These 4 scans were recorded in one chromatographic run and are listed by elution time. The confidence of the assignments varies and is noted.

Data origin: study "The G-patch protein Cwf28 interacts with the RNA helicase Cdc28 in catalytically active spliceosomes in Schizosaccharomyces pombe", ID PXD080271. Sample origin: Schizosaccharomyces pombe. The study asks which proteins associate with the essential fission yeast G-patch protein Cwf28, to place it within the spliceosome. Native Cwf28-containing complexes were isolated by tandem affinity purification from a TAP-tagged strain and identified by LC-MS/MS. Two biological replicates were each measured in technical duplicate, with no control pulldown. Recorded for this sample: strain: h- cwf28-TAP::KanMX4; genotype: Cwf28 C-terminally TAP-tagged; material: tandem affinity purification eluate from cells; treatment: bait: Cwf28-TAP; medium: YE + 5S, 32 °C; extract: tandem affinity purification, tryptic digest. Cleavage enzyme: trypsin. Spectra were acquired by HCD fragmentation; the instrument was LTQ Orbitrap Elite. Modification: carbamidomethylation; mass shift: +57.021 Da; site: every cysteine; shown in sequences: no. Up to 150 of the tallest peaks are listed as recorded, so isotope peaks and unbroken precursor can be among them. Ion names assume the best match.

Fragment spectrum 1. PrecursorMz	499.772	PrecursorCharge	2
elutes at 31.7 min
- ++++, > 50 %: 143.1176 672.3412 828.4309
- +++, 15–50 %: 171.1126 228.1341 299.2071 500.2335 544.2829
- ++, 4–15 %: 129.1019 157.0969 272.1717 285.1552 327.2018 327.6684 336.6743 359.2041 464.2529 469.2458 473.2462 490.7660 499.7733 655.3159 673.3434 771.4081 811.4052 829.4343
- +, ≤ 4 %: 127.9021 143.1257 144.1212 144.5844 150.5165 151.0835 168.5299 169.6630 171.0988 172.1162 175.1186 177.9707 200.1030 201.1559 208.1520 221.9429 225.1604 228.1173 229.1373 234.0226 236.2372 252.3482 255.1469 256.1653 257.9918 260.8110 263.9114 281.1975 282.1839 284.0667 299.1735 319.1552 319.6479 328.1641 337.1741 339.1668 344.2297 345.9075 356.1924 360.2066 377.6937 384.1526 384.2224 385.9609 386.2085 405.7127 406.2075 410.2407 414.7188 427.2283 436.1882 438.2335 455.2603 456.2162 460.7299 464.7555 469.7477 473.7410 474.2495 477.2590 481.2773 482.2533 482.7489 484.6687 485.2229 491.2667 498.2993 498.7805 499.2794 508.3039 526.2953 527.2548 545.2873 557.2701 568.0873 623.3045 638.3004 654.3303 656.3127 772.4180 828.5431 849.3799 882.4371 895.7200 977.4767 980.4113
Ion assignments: 175.1186 = y1 +R, 272.1717 = y2 +P, 359.2041 = y3 +S, 473.2462 = y4 +N, 544.2829 = y5 +A, 672.3412 = y6 +Q, 336.6743 = y6^2, 771.4081 = y7 +V, 386.2085 = y7^2, 828.4309 = y8 +G, 414.7188 = y8^2, 464.2529 = y9^2 +V, 171.1126 = b2 +AV, 228.1341 = b3 +G, 327.2018 = b4 +V, 455.2603 = b5 +Q, 526.2953 = b6 +A, 255.1469 = y2-NH3, 456.2162 = y4-NH3, 527.2548 = y5-NH3, 654.3303 = y6-H2O, 655.3159 = y6-NH3, 327.6684 = y6-H2O^2, 328.1641 = y6-NH3^2, 377.6937 = y7-NH3^2, 811.4052 = y8-NH3, 405.7127 = y8-H2O^2, 406.2075 = y8-NH3^2, 438.2335 = b5-NH3, 143.1176 = a2, 299.2071 = a4, 498.2993 = a6, 490.7660 = prec-H2O^2, 499.7733 = prec^2, 129.1019 = int(VG-CO), 157.0969 = int(VG), 200.1030 = int(QA), 256.1653 = int(VGV), 285.1552 = int(GVQ), 299.1735 = int(VQA), 356.1924 = int(GVQA), 384.2224 = int(VGVQ), 144.1212 = a2+i, 172.1162 = b2+i, 229.1373 = b3+i, 337.1741 = y6^2+i, 360.2066 = y3+i, 464.7555 = y9^2+i, 474.2495 = y4+i, 491.2667 = prec-H2O^2+i, 545.2873 = y5+i, 673.3434 = y6+i, 772.4180 = y7+i, 829.4343 = y8+i
Best candidate: AVGVQANSPR
How sure: 99%
Competing matches: none close
Formula: C41H71N15O14; Calculated mass: 997.5305 Da; Matched intensity: 87%; Bonds covered: 9 of 9

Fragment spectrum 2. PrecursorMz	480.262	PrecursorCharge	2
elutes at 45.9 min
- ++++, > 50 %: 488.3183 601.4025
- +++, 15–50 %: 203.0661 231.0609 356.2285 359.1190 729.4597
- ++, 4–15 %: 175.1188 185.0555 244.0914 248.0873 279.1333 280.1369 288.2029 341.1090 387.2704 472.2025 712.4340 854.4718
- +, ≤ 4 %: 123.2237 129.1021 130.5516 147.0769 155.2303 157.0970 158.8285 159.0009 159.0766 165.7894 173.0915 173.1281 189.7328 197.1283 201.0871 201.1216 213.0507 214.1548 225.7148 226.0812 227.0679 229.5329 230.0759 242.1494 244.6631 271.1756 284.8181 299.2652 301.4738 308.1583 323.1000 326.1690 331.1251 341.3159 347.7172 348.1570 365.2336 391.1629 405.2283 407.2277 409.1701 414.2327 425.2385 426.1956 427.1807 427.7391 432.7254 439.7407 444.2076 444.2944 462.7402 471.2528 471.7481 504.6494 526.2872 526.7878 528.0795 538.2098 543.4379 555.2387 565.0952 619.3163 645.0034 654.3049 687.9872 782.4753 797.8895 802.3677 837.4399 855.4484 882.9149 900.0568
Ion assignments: 175.1188 = y1 +R, 288.2029 = y2 +I, 387.2704 = y3 +V, 488.3183 = y4 +T, 244.6631 = y4^2, 601.4025 = y5 +I, 729.4597 = y6 +Q, 365.2336 = y6^2, 231.0609 = b2 +DD, 359.1190 = b3 +Q, 472.2025 = b4 +I, 271.1756 = y2-NH3, 712.4340 = y6-NH3, 356.2285 = y6-H2O^2, 414.2327 = y7-NH3^2, 213.0507 = b2-H2O, 341.1090 = b3-H2O, 555.2387 = b5-H2O, 654.3049 = b6-H2O, 203.0661 = a2, 331.1251 = a3, 444.2076 = a4, 471.2528 = prec-H2O^2, 471.7481 = prec-NH3^2, 173.1281 = int(TV-CO), 201.1216 = int(TV), 214.1548 = int(QI-CO), 242.1494 = int(QI), 244.0914 = int(DQ)
Best candidate: DDQITVIR
How sure: 99%
Competing matches: none close
Formula: C40H70N12O15; Calculated mass: 958.5084 Da; Matched intensity: 75%; Bonds covered: 6 of 7

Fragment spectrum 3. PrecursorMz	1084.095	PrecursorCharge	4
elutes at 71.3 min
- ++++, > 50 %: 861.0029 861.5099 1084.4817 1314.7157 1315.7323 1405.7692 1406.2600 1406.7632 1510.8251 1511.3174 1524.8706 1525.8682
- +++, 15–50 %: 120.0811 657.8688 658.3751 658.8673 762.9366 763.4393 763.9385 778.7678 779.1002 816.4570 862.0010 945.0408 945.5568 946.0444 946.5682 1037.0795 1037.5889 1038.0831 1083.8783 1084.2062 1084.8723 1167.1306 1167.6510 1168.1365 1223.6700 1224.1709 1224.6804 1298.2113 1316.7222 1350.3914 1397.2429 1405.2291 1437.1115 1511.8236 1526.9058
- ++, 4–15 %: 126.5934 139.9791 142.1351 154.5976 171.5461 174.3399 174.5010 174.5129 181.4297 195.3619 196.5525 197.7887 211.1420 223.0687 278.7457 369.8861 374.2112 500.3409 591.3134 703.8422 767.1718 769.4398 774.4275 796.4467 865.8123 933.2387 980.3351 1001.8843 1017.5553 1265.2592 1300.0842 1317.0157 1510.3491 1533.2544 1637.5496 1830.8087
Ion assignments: 1017.5553 = y9, 1314.7157 = y12 +PSI, 657.8688 = y12^2, 1524.8706 = y14 +PL, 762.9366 = y14^2, 861.0029 = b16^2, 945.0408 = b18^2 +PA, 1037.0795 = b20^2 +PS, 1167.1306 = b22^2 +PY, 1223.6700 = b23^2 +L, 1510.3491 = b28^2, 1298.2113 = y24-H2O^2, 1405.2291 = y26-H2O^2, 1405.7692 = y26-NH3^2, 120.0811 = imm(F), 658.3751 = y12^2+i, 763.4393 = y14^2+i, 763.9385 = y14^2+2i, 861.5099 = b16^2+i, 1037.5889 = b20^2+i, 1038.0831 = b20^2+2i, 1224.1709 = b23^2+i, 1224.6804 = b23^2+2i, 1406.2600 = y26-NH3^2+i, 1406.7632 = y26-NH3^2+2i, 1525.8682 = y14+i
Best candidate: TSTLARPIQKPIEATIPAPSPYLFSEPLPSISSLDLDVLR
How sure: 60%
Competing matches: other [40%]

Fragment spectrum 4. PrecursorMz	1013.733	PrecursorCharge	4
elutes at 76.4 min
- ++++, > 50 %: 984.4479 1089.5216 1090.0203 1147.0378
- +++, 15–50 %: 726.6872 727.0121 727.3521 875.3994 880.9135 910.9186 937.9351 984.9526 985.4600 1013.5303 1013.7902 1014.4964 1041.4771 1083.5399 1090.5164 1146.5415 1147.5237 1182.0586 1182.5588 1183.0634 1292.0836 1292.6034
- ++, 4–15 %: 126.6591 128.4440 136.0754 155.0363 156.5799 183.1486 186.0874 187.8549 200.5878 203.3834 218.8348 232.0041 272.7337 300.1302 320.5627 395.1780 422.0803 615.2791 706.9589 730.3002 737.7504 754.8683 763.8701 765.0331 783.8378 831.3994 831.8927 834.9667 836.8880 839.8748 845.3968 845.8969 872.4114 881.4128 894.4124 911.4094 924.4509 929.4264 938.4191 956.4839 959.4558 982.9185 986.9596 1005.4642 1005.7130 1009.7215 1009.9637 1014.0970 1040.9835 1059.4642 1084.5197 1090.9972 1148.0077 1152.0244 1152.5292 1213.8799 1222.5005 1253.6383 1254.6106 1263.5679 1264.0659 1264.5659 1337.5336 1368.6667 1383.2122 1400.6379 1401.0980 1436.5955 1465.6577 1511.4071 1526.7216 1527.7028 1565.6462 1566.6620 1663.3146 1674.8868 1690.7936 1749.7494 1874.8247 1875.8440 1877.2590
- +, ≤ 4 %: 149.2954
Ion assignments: 615.2791 = y5, 730.3002 = y6 +D, 1059.4642 = y9 +SEI, 1337.5336 = y11 +DY, 1436.5955 = y12 +V, 1565.6462 = y13 +E, 839.8748 = y14^2 +L, 1749.7494 = y15 +A, 875.3994 = y15^2, 910.9186 = y16^2 +A, 984.4479 = y17^2 +F, 1040.9835 = y18^2 +I, 1089.5216 = y19^2 +P, 726.6872 = y19^3, 1146.5415 = y20^2 +N, 1182.0586 = y21^2 +A, 1263.5679 = y22^2 +Y, 1292.0836 = y23^2 +G, 1213.8799 = y32^3, 186.0874 = b2 +AN, 300.1302 = b3 +N, 1083.5399 = b9, 1253.6383 = b11 +GL, 1368.6667 = b12 +D, 1526.7216 = b14 +TG, 763.8701 = b14^2, 845.3968 = b15^2 +Y, 880.9135 = b16^2 +A, 937.9351 = b17^2 +N, 1254.6106 = y22-H2O^2, 754.8683 = b14-H2O^2, 836.8880 = b15-NH3^2, 872.4114 = b16-NH3^2, 929.4264 = b17-NH3^2, 136.0754 = imm(Y), 845.8969 = b15^2+i, 881.4128 = b16^2+i, 984.9526 = y17^2+i, 985.4600 = y17^2+2i, 1041.4771 = y18^2+i, 1090.0203 = y19^2+i, 1090.5164 = y19^2+2i, 1147.0378 = y20^2+i, 1182.5588 = y21^2+i, 1183.0634 = y21^2+2i, 1264.0659 = y22^2+i, 1264.5659 = y22^2+2i, 1566.6620 = y13+i
Best candidate: ANNICFHLIGLDTGYANPIFAALEVDYSEIDHDSTR
How sure: 99%
Competing matches: none close
Formula: C179H267N47O59S; Calculated mass: 4050.9058 Da; Matched intensity: 63%; Bonds covered: 22 of 35